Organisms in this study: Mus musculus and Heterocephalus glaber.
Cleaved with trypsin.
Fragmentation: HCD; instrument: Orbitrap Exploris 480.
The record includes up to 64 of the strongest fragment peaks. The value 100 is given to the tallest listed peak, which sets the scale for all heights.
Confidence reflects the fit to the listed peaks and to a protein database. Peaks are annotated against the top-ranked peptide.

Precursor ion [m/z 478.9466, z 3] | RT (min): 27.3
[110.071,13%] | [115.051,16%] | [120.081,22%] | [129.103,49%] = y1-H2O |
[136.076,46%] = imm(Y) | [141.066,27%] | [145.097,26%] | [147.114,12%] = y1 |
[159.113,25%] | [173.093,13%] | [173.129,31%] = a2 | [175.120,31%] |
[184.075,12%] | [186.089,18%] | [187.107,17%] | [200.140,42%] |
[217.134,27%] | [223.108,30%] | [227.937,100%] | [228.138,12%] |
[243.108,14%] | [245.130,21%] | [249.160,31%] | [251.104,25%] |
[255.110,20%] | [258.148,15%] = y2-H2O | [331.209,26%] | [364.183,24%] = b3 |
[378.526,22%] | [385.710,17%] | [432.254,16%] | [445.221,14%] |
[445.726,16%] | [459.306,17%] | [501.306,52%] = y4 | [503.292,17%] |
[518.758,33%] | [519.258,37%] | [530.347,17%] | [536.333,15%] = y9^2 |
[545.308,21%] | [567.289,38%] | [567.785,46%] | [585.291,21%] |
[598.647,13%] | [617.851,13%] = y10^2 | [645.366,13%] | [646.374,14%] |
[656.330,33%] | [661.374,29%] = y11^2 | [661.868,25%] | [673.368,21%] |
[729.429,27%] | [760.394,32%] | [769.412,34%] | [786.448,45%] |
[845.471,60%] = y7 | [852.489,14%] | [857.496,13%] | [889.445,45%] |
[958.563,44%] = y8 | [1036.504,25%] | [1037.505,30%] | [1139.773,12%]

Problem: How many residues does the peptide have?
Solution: 12 residues long.

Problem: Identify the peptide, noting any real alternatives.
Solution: LSYLLSEKPKEK
ID confidence: 0.99
Runners-up: none

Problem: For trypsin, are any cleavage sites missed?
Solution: Missed sites: 1, after K10.

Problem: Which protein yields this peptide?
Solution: FAST kinase domain-containing protein 4 (Tbrg4, Q91YM4, Mus musculus), residues 105 to 116.

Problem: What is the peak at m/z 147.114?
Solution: m/z 147.114 is due to y1, that is, the last residue (K), charge 1+.